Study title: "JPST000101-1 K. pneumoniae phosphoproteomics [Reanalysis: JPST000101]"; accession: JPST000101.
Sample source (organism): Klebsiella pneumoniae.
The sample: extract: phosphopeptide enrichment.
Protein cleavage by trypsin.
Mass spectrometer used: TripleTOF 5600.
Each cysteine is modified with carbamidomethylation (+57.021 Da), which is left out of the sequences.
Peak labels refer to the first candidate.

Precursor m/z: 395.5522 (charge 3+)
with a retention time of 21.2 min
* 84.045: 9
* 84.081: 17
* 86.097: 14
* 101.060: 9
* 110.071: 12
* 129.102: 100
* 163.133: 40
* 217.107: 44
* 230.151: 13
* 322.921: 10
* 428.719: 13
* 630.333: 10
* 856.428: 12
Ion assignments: 856.428 = y(8); 428.719 = y(8)^2+; 230.151 = b(2); 84.081 = imm. K-17; 110.071 = imm. H
Peptide call: KTVAVHSTADR
P(correct): 60%
Observed mass: 1183.635 Da